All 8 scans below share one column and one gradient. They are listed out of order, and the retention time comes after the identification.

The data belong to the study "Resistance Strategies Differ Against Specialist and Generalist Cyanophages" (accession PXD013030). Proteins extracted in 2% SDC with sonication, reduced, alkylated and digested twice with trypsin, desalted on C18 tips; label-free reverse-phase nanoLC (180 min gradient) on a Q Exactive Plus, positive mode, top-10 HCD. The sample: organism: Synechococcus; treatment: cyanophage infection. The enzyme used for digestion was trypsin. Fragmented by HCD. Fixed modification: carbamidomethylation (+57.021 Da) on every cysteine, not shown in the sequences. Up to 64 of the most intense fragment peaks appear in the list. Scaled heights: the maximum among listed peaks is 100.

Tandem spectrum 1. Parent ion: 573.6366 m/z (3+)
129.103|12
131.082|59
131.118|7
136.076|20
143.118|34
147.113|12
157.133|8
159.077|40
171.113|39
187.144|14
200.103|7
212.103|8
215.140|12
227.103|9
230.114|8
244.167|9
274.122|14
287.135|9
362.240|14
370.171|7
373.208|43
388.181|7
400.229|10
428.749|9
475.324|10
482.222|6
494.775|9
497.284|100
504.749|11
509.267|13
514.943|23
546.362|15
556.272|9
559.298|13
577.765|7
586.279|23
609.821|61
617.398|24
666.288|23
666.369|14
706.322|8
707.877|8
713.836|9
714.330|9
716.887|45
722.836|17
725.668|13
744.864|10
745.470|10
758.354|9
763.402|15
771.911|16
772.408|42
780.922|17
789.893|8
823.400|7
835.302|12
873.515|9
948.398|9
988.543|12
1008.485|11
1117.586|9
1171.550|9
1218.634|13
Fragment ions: y1 +K at 147.11, y3 +SK at 362.24, y4 +L at 475.32, y5 +A at 546.36, y6 +A at 617.40, y8 +QQ at 873.52, y9 +D at 988.54, y9(2+) at 494.78, y10 +E at 1117.59, y10(2+) at 559.30, y11 +T at 1218.63, y11(2+) at 609.82, y12(2+) +L at 666.37, y13(2+) +T at 716.89, y14(2+) +Q at 780.92, b2 +SA at 159.08, b3 +Q at 287.14, b4 +T at 388.18, y1-18 at 129.10, y8-17(2+) at 428.75, y13-18(2+) at 707.88, y14-18(2+) at 771.91, y14-17(2+) at 772.41, b4-18 at 370.17, b7-17 at 714.33, a2 at 131.08, internal TL-28 at 187.14, internal AQ at 200.10, internal QT-18 at 212.10, internal TL at 215.14, internal QT at 230.11
Best hit: SAQTLTEDQQAALSKK
Conf.: almost certain
Elution time: 81.6 minutes

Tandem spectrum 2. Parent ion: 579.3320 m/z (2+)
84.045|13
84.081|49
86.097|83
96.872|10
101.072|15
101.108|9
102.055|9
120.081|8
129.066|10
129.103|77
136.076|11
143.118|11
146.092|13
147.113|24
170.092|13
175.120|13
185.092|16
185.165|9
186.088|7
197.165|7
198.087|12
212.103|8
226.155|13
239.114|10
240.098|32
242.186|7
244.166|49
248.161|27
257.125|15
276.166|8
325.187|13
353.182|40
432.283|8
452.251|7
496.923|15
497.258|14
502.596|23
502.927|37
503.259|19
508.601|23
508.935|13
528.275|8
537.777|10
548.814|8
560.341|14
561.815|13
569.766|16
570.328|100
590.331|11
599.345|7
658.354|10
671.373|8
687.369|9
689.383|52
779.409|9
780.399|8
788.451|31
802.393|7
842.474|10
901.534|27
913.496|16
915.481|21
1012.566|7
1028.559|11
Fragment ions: y1 +K at 147.11, y2 +T at 248.16, y4 +AI at 432.28, y5 +Q at 560.34, y6 +E at 689.38, y7 +V at 788.45, y8 +L at 901.53, b2 +QQ at 257.13, y1-18 at 129.10, y6-18 at 671.37, y9-17 at 1012.57, b2-18 at 239.11, b2-17 at 240.10, b3-17 at 353.18, b4-17 at 452.25, b7-18 at 779.41, a1 at 101.07, precursor-18(2+) at 570.33, imm(E-18) at 84.05, imm(K-17) at 84.08, imm(L/I) at 86.10, imm(K) at 101.11, imm(E) at 102.06
Best hit: QQLVEQAITK
Conf.: almost certain
Elution time: 92.2 minutes

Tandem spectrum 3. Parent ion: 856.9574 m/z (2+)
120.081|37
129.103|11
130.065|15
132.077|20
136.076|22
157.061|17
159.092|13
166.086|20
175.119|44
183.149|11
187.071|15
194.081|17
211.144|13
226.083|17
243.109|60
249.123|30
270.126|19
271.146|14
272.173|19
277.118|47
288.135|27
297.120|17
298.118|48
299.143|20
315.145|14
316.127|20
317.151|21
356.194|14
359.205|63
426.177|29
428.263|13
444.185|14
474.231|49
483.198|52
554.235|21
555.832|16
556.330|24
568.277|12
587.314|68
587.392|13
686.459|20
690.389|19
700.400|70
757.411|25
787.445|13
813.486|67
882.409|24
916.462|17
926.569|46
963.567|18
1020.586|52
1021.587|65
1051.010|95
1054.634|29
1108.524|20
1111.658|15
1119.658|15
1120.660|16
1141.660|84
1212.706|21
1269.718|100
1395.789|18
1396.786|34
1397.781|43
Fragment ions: y1 +R at 175.12, y2 +P at 272.17, y3 +S at 359.21, y4 +D at 474.23, y5 +L at 587.31, y6 +L at 700.40, y7 +L at 813.49, y8 +L at 926.57, y9 +Q at 1054.63, y10 +S at 1141.66, y11 +A at 1212.71, y12 +G at 1269.72, y13 +Q at 1397.78, b2 +EW at 316.13, b3 +Q at 444.19, y13-18(2+) at 690.39, b2-18 at 298.12, b3-18 at 426.18, b4-18 at 483.20, b5-18 at 554.24, b8-18 at 882.41, a2 at 288.14, internal WQ at 315.15, imm(W) at 159.09
Best hit: EWQGASQLLLLDSPR
Conf.: almost certain
Elution time: 191.4 minutes

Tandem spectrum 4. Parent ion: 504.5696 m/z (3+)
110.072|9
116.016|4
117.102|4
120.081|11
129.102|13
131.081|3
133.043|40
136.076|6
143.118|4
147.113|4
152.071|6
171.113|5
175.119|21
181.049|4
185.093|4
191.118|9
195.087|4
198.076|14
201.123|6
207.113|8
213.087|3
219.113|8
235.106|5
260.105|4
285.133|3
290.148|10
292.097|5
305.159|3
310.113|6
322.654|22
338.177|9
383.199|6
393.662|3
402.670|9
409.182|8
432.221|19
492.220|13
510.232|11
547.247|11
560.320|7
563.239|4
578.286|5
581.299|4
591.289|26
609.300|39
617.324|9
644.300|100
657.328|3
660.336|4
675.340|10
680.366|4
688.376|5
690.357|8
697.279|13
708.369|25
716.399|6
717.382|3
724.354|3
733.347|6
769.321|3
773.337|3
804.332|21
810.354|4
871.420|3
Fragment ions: y1 +R at 175.12, y3 +QE at 432.22, y4 +D at 547.25, y5 +P at 644.30, y5(2+) at 322.65, y6 +C at 804.33, y6(2+) at 402.67, b2 +GH at 195.09, b3 +D at 310.11, b4 +V at 409.18, b5 +T at 510.23, b6 +V at 609.30, b7 +V at 708.37, y6-18(2+) at 393.66, b5-18 at 492.22, b6-18 at 591.29, b7-18 at 690.36, internal PD-28 at 185.09, internal VT at 201.12, internal PD at 213.09, internal VC at 260.11, imm(H) at 110.07, imm(C(cam)) at 133.04
Best hit: GHDVTVVCPDQER
Conf.: almost certain
Elution time: 68.8 minutes

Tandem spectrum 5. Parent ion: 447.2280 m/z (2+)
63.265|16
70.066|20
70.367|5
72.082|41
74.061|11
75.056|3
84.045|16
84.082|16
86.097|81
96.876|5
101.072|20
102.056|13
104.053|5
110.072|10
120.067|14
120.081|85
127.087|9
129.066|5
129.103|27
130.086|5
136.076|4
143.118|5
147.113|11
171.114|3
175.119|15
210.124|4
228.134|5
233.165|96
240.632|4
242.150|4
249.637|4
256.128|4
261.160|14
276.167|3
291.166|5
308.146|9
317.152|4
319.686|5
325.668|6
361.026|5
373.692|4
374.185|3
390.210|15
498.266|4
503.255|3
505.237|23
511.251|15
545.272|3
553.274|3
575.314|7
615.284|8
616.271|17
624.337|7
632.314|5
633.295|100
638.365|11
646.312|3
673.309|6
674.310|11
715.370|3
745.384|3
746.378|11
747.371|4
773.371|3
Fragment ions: y1 +R at 175.12, y2 +T at 276.17, y3 +N at 390.21, y4 +D at 505.24, y5 +Q at 633.30, y5(2+) at 317.15, y6 +I at 746.38, y6(2+) at 373.69, b2 +FI at 261.16, y5-18 at 615.28, y5-17 at 616.27, y5-18(2+) at 308.15, a2 at 233.17, internal IQ at 242.15, imm(T) at 74.06, imm(Q-17) at 84.05, imm(L/I) at 86.10, imm(Q) at 101.07, imm(F) at 120.08
Best hit: FIQDNTR
Conf.: almost certain
Elution time: 53.9 minutes

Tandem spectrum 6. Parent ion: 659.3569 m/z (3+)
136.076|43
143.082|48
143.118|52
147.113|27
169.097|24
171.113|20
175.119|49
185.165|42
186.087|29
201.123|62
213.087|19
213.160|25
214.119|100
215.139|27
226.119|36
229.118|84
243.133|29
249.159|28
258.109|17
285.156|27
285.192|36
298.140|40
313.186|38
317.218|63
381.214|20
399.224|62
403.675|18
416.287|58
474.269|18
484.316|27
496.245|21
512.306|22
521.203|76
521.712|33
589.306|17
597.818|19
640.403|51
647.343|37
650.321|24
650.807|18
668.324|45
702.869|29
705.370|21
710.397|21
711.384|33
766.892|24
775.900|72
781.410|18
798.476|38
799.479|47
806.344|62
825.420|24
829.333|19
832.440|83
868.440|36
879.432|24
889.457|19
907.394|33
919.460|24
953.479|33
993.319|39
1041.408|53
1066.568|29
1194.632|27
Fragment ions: y1 +R at 175.12, y4 +LAD at 474.27, y6 +HV at 710.40, y7 +D at 825.42, y8 +Q at 953.48, y9 +L at 1066.57, y10 +Q at 1194.63, y10(2+) at 597.82, y11(2+) +V at 647.34, y12(2+) +Q at 711.38, y13(2+) +E at 775.90, y14(2+) +I at 832.44, b2 +AA at 143.08, b3 +A at 214.12, b4 +V at 313.19, y10-17(2+) at 589.31, y12-17(2+) at 702.87, y13-18(2+) at 766.89, a4 at 285.19, internal VLAD at 399.22
Best hit: AAAVIEQVQLQDHVLADR
Conf.: almost certain
Elution time: 146.3 minutes

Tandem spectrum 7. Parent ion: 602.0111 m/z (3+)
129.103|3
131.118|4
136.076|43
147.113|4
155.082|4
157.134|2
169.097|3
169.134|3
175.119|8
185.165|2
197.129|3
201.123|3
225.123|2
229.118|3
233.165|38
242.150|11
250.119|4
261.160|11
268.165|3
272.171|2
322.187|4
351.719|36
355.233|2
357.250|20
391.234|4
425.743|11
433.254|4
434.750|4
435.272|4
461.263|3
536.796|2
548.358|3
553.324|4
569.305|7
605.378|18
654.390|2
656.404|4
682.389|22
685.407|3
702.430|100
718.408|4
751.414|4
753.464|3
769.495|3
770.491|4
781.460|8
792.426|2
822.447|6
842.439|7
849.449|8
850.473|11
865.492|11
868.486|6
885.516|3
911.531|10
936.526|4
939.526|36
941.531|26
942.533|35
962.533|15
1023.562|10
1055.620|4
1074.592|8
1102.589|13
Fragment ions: y1 +R at 175.12, y2 +F at 322.19, y3 +L at 435.27, y4 +L at 548.36, y5 +G at 605.38, y6 +P at 702.43, y6(2+) at 351.72, y7 +Y at 865.49, y7(2+) at 433.25, y8 +A at 936.53, y9 +S at 1023.56, b5 at 569.31, b6 +L at 682.39, b7 +V at 781.46, b7(2+) at 391.23, b8 +S at 868.49, b8(2+) at 434.75, b9 +A at 939.53, b10 +Y at 1102.59, y6-17 at 685.41, b8-18 at 850.47, b8-18(2+) at 425.74, b9-18(2+) at 461.26, a6 at 654.39, a7 at 753.46, a9 at 911.53, a10 at 1074.59, internal PG at 155.08, internal PV-28 at 169.13, internal PV at 197.13, internal LF-28 at 233.17, internal LF at 261.16, internal PGL at 268.17, imm(Y) at 136.08
Best hit: TDRPVLVSAYPGLLFR
Conf.: almost certain
Elution time: 186.4 minutes

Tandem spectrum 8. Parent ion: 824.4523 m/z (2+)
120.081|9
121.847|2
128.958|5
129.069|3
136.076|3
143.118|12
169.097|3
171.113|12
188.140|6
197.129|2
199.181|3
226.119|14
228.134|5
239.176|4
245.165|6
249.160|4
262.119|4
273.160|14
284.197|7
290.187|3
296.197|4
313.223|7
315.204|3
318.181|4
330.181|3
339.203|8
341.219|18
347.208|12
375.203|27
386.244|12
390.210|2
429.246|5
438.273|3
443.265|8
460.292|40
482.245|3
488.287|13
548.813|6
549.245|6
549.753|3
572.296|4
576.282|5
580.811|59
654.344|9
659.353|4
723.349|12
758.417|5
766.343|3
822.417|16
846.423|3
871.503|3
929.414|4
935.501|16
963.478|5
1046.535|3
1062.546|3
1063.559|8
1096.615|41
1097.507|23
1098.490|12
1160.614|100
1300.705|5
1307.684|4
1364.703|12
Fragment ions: y3 +PAK at 315.20, y5 +GG at 429.25, y6 +M[Oxidation] at 576.28, y7 +F at 723.35, y8 +V at 822.42, y9 +I at 935.50, y10 +Q at 1063.56, y11 +P at 1160.61, y11(2+) at 580.81, y12 +F at 1307.68, y12(2+) at 654.34, y13 +G at 1364.70, b2 +GI at 171.11, b3 +L at 284.20, b4 +G at 341.22, b5 +F at 488.29, y7-64 at 659.35, y8-64 at 758.42, y9-64 at 871.50, y10-17 at 1046.54, y11-64 at 1096.62, y11-64(2+) at 548.81, y11-17(2+) at 572.30, y13-64 at 1300.71, a2 at 143.12, a4 at 313.22, a5 at 460.29, internal PA at 169.10, internal PQ at 226.12, internal LGF at 318.18, internal PQI at 339.20, internal PQIV at 438.27, imm(F) at 120.08
Best hit: GILGFPQIVFM[Oxidation]GGPAK
Conf.: almost certain
Looks chimeric with: YLGETVTQAVITVPAYFNDSQR (3+, m/z 824.75): y3 at 390.21, y6 at 766.34, y7 at 929.41, b9 at 963.48, b10 at 1062.55, y9 at 1097.51
Elution time: 211.8 minutes